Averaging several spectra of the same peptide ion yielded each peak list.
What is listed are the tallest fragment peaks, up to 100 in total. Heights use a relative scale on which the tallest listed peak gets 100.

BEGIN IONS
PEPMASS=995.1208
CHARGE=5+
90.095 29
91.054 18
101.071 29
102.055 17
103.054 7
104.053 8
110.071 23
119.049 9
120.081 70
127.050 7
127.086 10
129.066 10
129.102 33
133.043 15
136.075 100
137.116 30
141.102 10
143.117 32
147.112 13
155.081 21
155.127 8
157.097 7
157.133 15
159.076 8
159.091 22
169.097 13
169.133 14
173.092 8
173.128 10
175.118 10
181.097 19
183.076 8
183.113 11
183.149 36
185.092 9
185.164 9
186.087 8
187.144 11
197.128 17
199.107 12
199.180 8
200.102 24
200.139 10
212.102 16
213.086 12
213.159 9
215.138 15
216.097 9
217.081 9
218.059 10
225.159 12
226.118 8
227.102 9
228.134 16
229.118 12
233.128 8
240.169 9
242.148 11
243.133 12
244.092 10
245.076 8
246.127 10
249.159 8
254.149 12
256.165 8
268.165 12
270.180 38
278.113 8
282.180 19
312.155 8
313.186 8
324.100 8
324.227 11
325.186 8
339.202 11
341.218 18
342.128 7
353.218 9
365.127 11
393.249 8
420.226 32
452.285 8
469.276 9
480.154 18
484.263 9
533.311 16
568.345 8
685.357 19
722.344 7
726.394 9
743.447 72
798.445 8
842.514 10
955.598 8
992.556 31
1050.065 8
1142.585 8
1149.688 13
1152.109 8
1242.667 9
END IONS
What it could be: {"GLVAQVTDEEALAERLAQGPIALYC[Carbamidomethyl]GFDPTADSLHLGHLVPLLC[Carbamidomethyl]LK": "90%"}
PTMs: carbamidomethylation on C25 and carbamidomethylation on C44
Molecular formula: C222H356N58O67S2
Matched intensity: 47%
Backbone bonds with an ion: 14 of 45
Protein: Tyrosine--tRNA ligase (tyrS, P0AGJ9)
Organism: Escherichia coli
Order not shown by the fragments: G1-V3, T7-C25, G26-F27, P29-L36, G37-H38, P41-L42, C44-L45
Ion assignments:
y1 147.112
y3 420.226
y4 533.311
y6 743.447
y7 842.514
y8 955.598
y10 1149.688
y18^2+ 992.556
y19^2+ 1050.065
y21^2+ 1152.109
b3 270.180
b4 341.218
b5 469.276
b6 568.345
y1-18 129.102
a2 143.117
int ALA 256.165
int GPI 268.165
int PIA 282.180
int LAQ 313.186
int PLL 324.227
int GPIA 339.202
int C[Carbamidomethyl]GF 365.127
int C[Carbamidomethyl]GFD 480.154
int PLLC[Carbamidomethyl] 484.263
Imm-Q 101.071
Imm-E 102.055
Imm-H 110.071
Imm-F 120.081
Imm-C(cam) 133.043
Imm-Y 136.075

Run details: The sample is from Escherichia coli. Fragmented using HCD.